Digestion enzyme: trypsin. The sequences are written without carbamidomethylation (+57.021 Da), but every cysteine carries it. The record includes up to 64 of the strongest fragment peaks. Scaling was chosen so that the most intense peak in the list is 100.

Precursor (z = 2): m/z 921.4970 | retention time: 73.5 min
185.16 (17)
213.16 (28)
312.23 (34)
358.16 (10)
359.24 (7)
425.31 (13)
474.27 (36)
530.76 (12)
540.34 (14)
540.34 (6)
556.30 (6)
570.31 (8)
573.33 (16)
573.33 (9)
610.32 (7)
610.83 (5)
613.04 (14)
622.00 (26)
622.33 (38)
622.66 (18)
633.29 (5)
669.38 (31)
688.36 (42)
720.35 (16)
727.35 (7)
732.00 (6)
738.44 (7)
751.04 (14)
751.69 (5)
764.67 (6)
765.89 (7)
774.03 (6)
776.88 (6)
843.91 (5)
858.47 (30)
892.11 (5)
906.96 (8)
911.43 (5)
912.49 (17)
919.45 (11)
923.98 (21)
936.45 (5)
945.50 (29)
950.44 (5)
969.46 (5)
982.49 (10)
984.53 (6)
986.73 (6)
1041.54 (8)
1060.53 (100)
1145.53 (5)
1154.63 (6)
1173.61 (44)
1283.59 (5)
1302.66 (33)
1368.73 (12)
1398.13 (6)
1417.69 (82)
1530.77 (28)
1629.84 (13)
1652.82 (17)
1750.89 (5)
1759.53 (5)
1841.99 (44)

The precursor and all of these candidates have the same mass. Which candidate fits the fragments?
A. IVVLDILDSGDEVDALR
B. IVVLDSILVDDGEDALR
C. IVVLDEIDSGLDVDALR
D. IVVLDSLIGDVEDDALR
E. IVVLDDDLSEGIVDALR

C, sequence IVVLDEIDSGLDVDALR. Matched ions (b and y): 13 for A, 12 for B, 23 for C, 12 for D and 13 for E.

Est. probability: 0.99
Fragment ions:
- y3, 359.24
- y4, 474.27
- y5, 573.33
- y6, 688.36
- y8, 858.47
- y9, 945.50
- y10, 1060.53
- y10 2+, 530.76
- y11, 1173.61
- y12, 1302.66
- y13, 1417.69
- y14, 1530.77
- y14 2+, 765.89
- y15, 1629.84
- b2, 213.16
- b3, 312.23
- b4, 425.31
- b5, 540.34
- b6, 669.38
- b9, 984.53
- b10, 1041.54
- b11, 1154.63
- b13, 1368.73
- y5-NH3, 556.30
- a2, 185.16
- p-H2O 2+, 912.49
- p, 1841.99